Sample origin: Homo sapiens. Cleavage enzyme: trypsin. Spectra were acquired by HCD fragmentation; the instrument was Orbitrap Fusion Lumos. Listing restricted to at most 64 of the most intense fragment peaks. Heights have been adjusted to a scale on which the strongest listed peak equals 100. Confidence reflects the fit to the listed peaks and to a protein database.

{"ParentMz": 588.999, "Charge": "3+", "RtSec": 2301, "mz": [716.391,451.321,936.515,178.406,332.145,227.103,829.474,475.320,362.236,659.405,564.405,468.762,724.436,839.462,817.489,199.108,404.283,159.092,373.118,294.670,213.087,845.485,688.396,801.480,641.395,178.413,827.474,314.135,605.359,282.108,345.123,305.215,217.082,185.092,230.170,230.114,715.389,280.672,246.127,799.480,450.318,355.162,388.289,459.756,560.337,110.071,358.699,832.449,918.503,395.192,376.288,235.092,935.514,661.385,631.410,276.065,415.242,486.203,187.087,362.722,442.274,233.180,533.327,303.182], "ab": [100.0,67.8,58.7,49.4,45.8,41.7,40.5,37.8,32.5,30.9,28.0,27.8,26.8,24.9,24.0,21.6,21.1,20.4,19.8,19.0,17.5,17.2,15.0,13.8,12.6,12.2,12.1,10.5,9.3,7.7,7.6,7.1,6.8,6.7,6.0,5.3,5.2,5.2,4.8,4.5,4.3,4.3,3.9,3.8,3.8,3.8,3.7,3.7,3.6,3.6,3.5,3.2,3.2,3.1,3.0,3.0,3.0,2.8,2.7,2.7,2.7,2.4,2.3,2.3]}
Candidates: {"(tmtpro)-GPEQLPDC(cam)LK(tmtpro)": 0.99}
Monoisotopic mass: 1763.9737 Da; Intensity explained: 57%; Protein match: Malate dehydrogenase, mitochondrial (MDH2, P40926); Location: 82-91; Organism: Homo sapiens; Residues the ladder does not order: P2-Q4
Interpreted peaks:
451.321  y1
564.405  y2
724.436  y3
362.722  y3²⁺
839.462  y4
936.515  y5
468.762  y5²⁺
362.236  b1
716.391  b4
829.474  b5
918.503  y5-H2O
459.756  y5-H2O²⁺
560.337  a3
688.396  a4
801.480  a5
185.092  PD-CO internal
199.108  PE-CO internal
213.087  PD internal
227.103  PE internal
276.065  DC(cam) internal
355.162  PEQ internal
373.118  PDC(cam) internal
486.203  LPDC(cam) internal
305.215  intact tag